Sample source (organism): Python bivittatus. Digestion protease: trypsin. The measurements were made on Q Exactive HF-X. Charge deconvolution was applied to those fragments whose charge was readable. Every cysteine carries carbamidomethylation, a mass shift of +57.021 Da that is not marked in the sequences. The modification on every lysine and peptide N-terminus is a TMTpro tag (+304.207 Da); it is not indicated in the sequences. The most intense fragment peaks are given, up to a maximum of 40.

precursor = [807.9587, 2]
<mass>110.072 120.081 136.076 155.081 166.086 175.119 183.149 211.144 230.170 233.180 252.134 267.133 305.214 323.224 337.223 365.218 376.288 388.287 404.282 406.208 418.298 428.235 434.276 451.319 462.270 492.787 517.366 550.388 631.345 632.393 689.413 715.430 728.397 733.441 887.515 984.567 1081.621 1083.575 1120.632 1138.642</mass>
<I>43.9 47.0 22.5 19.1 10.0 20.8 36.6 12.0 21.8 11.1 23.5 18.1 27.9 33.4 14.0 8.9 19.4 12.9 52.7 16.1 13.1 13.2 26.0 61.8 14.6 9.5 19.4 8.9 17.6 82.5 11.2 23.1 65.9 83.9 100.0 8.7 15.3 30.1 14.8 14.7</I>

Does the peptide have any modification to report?
No, none.

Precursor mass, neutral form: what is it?
1613.903 Da, from (m/z − 1.00728) × 2.

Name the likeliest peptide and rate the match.
VLDTPGPPGPITF
Confidence in the match: 0.99

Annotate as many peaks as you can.
120.081 [Imm-F], 155.081 [int(PG)], 166.086 [y1], 183.149 [int(PI-CO)], 211.144 [int(PI)], 252.134 [int(PGP)], 267.133 [y2], 305.214 [whole tag], 365.218 [int(PGPI)], 376.288 [a1], 404.282 [b1], 406.208 [int(PGPPG)], 462.270 [int(PPGPI)], 517.366 [b2], 631.345 [y6], 632.393 [b3], 715.430 [b4-H2O], 728.397 [y7], 733.441 [b4], 887.515 [b6], 984.567 [b7], 1081.621 [b8], 1120.632 [b9-H2O], 1138.642 [b9]

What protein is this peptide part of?
Titin (TTN, A0A9F5I8Y1), residues 27738 to 27750.

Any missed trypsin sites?
It has none.

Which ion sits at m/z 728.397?
You are looking at y7 at m/z 728.397, which corresponds to the last 7 residues (PPGPITF), charge 1+.